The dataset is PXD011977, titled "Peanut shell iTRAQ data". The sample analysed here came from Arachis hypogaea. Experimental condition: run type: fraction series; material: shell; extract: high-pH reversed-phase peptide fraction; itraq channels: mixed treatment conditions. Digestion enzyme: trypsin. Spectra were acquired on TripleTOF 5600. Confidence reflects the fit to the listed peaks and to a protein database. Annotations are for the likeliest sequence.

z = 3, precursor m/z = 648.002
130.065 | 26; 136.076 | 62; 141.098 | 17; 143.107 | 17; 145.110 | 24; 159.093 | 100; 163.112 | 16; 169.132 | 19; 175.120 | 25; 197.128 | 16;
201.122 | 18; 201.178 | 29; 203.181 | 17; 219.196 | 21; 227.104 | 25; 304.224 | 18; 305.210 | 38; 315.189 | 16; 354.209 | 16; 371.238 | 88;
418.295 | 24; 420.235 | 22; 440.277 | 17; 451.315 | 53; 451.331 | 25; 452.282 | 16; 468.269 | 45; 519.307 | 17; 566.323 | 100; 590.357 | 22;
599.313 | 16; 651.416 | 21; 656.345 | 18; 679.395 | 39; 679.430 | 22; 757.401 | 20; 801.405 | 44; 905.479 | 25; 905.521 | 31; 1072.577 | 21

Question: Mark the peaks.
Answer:
175.120 → y1 +R
371.238 → y3 +PV
801.405 → y7
1072.577 → y10 +TGI
468.269 → b1 +[iTRAQ8plex]-Y
599.313 → b2 +M
656.345 → b3 +G
757.401 → b4 +T
354.209 → y3-NH3
440.277 → a1
136.076 → imm Y

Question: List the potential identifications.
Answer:
#1 [iTRAQ8plex]-YMGTITGISDLDPVR | 99%

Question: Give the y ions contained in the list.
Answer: y1, y3, y7 and y10.

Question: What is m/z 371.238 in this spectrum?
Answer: The signal at m/z 371.238 corresponds to y3, namely the last 3 residues (PVR), charge 1+.